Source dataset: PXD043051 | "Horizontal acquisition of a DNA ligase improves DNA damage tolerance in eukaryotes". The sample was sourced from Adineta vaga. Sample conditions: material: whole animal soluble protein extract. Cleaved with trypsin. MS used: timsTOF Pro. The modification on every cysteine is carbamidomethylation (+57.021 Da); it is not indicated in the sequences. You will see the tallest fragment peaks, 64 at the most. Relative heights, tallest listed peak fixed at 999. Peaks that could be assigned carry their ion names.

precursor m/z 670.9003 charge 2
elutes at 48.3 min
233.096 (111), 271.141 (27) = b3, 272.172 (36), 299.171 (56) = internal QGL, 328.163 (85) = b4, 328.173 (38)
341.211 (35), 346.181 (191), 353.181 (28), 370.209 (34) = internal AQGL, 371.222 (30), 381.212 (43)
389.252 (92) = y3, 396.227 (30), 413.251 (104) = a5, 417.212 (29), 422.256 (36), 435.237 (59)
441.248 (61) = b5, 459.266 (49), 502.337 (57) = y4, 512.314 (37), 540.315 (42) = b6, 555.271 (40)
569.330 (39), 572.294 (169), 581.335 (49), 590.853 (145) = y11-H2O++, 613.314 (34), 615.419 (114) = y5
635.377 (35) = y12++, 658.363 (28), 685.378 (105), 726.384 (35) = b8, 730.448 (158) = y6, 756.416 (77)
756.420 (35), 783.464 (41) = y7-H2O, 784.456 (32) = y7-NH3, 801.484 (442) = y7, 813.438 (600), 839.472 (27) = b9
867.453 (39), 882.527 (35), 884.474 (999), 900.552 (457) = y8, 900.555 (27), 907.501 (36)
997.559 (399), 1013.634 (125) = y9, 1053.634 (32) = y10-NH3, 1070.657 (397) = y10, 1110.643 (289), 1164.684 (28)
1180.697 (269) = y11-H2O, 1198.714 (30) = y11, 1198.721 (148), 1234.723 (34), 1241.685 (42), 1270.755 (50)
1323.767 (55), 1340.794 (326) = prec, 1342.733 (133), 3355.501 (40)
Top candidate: AAQGLVADLLNKK
P(correct): 0.99
Other candidates: none
Formula: C59H105N17O18
Monoisotopic mass: 1339.7823 Da
Error: +2.8 ppm
Looks chimeric with: TMLIAGAIHYPR [z=2] - b2 233.096, y2 272.172, b3 346.181, y3 435.237, b4 459.266, y4 572.294, b7 658.363, y5 685.378, y6 756.416, y7 813.438, y8 884.474, y9 997.559, y10 1110.643, y11 1241.685